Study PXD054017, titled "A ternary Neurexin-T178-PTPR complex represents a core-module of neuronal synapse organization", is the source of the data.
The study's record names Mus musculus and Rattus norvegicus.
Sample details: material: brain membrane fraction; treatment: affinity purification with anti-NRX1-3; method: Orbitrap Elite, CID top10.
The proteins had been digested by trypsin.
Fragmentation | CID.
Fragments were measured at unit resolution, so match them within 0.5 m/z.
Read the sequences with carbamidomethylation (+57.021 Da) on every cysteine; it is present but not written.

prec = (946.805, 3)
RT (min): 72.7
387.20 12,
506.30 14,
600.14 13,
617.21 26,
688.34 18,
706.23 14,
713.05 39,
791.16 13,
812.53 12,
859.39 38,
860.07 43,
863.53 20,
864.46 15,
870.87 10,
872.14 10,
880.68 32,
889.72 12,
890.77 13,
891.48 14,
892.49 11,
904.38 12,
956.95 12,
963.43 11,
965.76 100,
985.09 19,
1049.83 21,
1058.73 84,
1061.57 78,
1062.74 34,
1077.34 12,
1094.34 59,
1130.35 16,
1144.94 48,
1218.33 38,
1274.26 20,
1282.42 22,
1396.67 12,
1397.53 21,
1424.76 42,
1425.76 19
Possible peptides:
* QFQFTAWPDHGVPEHPTPFLAFLR (near certain)
Molecular formula: C137H188N34O33; Bonds covered: 14 of 23; Neutral mass: 2837.393 Da; Order taken from the database: P8-D9, G11-V12, P13-E14, P16-T17, P18-L20, A21-R24
Peaks accounted for:
506.30 y4
863.53 y7 +PFL
1061.57 y9 +PT
600.14 y10++ +H
1424.76 y12 +PE
713.05 y12++
791.16 y14++ +GV
859.39 y15++ +H
965.76 y17++ +PD
1058.73 y18++ +W
1094.34 y19++ +A
1144.94 y20++ +T
1218.33 y21++ +F
1282.42 y22++ +Q
904.38 y23+++ +F
889.72 b15++
387.20 b3-NH3
891.48 b7-H2O
1396.67 b12-H2O
880.68 b15-H2O++
706.23 y18+++ or b6-NH3
1062.74 y9 isotope
1425.76 y12 isotope